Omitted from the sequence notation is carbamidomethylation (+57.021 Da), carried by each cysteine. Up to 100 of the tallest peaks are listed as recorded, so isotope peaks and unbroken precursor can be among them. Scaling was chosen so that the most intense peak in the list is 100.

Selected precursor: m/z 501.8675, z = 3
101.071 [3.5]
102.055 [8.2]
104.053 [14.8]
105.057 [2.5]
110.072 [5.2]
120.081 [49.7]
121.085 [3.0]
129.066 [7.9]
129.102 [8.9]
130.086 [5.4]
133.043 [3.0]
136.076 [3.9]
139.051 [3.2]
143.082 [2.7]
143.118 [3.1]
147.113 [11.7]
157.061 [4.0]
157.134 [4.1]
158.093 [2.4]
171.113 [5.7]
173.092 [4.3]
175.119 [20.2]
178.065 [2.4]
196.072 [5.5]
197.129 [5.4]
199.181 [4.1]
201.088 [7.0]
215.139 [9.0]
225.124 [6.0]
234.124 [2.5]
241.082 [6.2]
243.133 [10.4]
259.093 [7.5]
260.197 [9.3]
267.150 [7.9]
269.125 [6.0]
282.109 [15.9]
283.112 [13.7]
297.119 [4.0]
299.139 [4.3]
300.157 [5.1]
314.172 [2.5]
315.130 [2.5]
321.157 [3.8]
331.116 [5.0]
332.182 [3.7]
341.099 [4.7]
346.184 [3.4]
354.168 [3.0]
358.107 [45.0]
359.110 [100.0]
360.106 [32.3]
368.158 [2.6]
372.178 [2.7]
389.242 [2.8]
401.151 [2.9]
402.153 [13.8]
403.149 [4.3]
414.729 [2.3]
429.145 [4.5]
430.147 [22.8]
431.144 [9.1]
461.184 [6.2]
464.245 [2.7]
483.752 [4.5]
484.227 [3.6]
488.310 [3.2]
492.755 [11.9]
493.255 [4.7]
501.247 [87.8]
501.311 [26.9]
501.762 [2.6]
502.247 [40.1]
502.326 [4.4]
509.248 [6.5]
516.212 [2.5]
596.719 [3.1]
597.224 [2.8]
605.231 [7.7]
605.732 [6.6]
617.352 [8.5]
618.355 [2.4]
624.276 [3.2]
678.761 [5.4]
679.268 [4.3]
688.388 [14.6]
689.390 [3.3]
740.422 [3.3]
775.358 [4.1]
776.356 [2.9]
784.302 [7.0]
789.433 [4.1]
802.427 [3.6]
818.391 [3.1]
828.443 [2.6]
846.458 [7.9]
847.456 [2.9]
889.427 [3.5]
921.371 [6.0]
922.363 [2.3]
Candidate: FFCQHCDYGNR
P(correct): 0.98
Mods: only the fixed ones; Molecular formula: C64H86N20O19S2; Monoisotopic mass: 1502.5820 Da; Error: -0.9 ppm; Share of listed intensity explained: 18%; Backbone bonds with an ion: 8 of 10; Order taken from the database: C3-Q4, G9-N10
What each peak is: 101.07 is imm. Q, 110.07 is imm. H, 120.08 is imm. F, 121.09 is imm. F isotope, 133.04 is imm. C(cam), 136.08 is imm. Y, 158.09 is y1-NH3, 175.12 is y1, 267.15 is a2, 346.18 is y3, 461.18 is y7^2+, 509.25 is y4, 516.21 is y8-H2O^2+, 596.72 is y9-NH3^2+, 597.22 is y9-NH3^2+ isotope, 605.23 is y9^2+, 605.73 is y9^2+ isotope, 624.28 is y5, 678.76 is y10^2+, 679.27 is y10^2+ isotope, 784.30 is y6, 921.37 is y7

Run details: Sample conditions: organism: Gallus gallus; fraction: high-pH fraction 7. Protease used: trypsin. Note that the data were acquired on Q Exactive with HCD fragmentation.